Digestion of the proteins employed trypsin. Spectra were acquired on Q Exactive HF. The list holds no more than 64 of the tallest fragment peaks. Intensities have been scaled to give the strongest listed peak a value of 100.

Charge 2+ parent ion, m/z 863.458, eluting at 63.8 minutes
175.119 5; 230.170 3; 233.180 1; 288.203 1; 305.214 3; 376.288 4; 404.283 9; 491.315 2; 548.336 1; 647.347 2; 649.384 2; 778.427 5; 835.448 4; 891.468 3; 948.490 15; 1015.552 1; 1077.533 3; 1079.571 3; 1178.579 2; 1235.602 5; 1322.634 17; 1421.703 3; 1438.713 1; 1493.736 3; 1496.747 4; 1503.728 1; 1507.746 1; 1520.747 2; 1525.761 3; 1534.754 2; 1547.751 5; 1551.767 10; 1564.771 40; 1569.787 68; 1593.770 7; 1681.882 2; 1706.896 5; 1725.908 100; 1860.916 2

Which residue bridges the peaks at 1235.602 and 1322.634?
gap=87.032; residue=serine (S); residue mass=87.032

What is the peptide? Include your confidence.
(tmtpro)-VSGTEGPFGTSNIR
Estimated probability: 99%

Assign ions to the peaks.
1725.908 → p
1322.634 → y13
948.490 → y9
404.283 → b1
778.427 → b5
175.119 → y1
1235.602 → y12
835.448 → b6
376.288 → a1
305.214 → intact tag
1077.533 → y10
1079.571 → b8
891.468 → y8
491.315 → b2
649.384 → b4
647.347 → y6
1178.579 → y11
548.336 → b3
1438.713 → b12
288.203 → y2

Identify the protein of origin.
Nischarin (Nisch, Q4G017), residues 193 to 206.

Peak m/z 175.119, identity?
You are looking at y1 at m/z 175.119, which corresponds to the last residue (R), charge 1+.